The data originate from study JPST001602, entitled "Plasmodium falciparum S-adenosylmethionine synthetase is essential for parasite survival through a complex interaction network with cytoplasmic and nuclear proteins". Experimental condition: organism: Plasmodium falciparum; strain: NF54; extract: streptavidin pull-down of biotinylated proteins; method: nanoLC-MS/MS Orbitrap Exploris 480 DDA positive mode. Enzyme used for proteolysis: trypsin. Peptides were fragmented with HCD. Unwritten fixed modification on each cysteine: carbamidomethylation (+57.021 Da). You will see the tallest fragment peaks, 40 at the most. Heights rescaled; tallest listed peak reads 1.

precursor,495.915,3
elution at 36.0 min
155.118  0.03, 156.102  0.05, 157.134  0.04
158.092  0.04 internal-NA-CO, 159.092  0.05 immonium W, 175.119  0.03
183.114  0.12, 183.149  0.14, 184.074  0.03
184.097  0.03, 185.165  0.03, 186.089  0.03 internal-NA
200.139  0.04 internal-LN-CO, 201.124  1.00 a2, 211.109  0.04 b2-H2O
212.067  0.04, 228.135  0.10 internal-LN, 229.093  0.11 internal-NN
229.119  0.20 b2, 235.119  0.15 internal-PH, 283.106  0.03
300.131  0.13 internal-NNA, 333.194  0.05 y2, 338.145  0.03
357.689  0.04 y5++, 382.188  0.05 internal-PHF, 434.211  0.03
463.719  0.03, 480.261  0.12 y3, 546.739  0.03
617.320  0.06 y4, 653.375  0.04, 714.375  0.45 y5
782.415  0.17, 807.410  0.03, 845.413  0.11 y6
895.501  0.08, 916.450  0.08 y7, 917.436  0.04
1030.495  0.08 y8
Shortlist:
1. DLLNNAMPHFWK (99%)
Chemical formula: C69H100N18O17S | Matched intensity: 74% | Backbone bonds with an ion: 8 of 11 | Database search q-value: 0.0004 | Precursor neutral mass: 1484.723 Da | Stretches of unproven order: D1-L2, L3-N4, W11-K12